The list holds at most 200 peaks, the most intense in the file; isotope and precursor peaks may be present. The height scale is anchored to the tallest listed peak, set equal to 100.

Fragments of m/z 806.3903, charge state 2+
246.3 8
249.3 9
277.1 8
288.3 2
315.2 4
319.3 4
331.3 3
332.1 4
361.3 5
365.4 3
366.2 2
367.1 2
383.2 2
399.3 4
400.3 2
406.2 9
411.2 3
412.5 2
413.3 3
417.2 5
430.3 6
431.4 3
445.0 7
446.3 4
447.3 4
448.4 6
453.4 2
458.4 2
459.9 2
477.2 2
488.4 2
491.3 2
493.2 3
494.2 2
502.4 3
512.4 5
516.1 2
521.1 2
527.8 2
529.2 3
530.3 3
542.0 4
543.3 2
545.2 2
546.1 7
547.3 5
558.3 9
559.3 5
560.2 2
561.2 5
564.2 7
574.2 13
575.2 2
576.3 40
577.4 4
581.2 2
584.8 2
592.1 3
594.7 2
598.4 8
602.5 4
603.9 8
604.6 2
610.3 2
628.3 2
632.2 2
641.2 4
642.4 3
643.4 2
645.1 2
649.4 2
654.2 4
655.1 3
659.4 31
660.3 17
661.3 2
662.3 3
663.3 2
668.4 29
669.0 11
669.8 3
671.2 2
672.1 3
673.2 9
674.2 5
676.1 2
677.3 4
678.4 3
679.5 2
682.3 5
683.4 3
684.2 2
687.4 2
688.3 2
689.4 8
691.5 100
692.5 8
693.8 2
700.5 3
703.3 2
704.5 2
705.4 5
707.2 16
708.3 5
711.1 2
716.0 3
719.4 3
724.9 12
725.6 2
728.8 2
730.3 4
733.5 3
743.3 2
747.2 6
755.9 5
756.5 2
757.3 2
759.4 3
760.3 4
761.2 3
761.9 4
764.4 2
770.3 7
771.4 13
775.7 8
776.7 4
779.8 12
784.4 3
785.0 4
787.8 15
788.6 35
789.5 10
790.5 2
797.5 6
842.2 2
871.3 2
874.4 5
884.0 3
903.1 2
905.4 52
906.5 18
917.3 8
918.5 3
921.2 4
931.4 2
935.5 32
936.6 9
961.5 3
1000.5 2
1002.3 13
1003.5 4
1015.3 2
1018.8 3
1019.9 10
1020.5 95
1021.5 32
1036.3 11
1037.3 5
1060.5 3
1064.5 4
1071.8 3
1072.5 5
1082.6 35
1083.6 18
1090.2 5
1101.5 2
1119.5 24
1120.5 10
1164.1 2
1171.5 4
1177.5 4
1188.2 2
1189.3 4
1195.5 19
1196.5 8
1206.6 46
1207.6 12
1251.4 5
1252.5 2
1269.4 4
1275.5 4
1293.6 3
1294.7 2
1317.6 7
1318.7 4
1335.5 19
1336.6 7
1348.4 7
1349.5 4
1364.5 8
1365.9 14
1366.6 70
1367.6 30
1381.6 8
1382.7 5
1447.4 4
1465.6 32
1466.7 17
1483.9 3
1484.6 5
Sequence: YLESVDVDDSKDVK [confident, 99%]
Calculated mass: 1610.7675 Da; Mass error: -0.9 ppm; Share of listed intensity explained: 50%; Order taken from the database: V7-D8, S10-K11
Explained peaks:
m/z 246.3: y2
m/z 361.3: y3
m/z 576.3: y5
m/z 691.5: y6
m/z 905.4: y8
m/z 1020.5: y9
m/z 1119.5: y10
m/z 1206.6: y11
m/z 603.9: y11++
m/z 1335.5: y12
m/z 668.4: y12++
m/z 724.9: y13++
m/z 277.1: b2
m/z 406.2: b3
m/z 493.2: b4
m/z 707.2: b6
m/z 1036.3: b9
m/z 1366.6: b12
m/z 1465.6: b13
m/z 558.3: y5-H2O
m/z 673.2: y6-H2O
m/z 1317.6: y12-H2O
m/z 574.2: b5-H2O
m/z 689.4: b6-H2O
m/z 249.3: a2
m/z 575.2: b5-H2O iso1
m/z 577.4: y5 iso1
m/z 692.5: y6 iso1
m/z 708.3: b6 iso1
m/z 906.5: y8 iso1
m/z 1021.5: y9 iso1
m/z 1037.3: b9 iso1
m/z 1120.5: y10 iso1
m/z 1207.6: y11 iso1
m/z 1318.7: y12-H2O iso1
m/z 1336.6: y12 iso1
m/z 1367.6: b12 iso1
m/z 1466.7: b13 iso1

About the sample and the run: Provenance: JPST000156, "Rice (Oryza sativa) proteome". Sample species: Oryza sativa. Sample details: material: undifferentiated cultured cells; extract: tryptic digest. Enzyme used for proteolysis: trypsin. Spectra from LTQ Orbitrap. Fragment masses are of low resolution, good to about 0.5 m/z.